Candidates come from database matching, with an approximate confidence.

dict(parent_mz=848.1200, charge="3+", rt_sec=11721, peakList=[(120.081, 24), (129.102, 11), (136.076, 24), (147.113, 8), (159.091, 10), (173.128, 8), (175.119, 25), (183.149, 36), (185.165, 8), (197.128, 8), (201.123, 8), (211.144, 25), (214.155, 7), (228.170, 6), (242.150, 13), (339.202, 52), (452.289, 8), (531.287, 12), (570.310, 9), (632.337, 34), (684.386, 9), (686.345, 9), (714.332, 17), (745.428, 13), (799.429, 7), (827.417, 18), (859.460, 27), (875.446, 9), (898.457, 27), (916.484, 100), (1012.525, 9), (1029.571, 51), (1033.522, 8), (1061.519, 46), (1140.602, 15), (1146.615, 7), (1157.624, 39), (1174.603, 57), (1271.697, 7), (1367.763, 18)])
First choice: LWYNHIAYIPIQIGNLTNLER as its M+1 isotope
Confidence in the match: 0.90
Alternatives: -
Chemical formula: C119H181N31O31
Calculated mass: 2540.3540 Da
Taxon: Homo sapiens
Explained peaks:
175.119 → y1
531.287 → y4
632.337 → y5
859.460 → y7
916.484 → y8
1029.571 → y9
1157.624 → y10
1367.763 → y12
684.386 → y12²⁺
714.332 → b5
827.417 → b6
898.457 → b7
1061.519 → b8
1174.603 → b9
1140.602 → y10-NH3
570.310 → y10-H2O²⁺
799.429 → a6
1033.522 → a8
1146.615 → a9
183.149 → IP-CO internal
211.144 → IP internal
214.155 → IQ-CO internal
242.150 → IQ internal
339.202 → PIQ internal
452.289 → IPIQ internal
136.076 → immonium Y
159.091 → immonium W

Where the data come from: Sample organism: Homo sapiens. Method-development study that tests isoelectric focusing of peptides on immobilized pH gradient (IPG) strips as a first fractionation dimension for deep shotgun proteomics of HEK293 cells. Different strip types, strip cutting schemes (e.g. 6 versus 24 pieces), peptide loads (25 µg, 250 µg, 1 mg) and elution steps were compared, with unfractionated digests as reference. The protein sample was treated with trypsin for digestion. Fragmentation | HCD.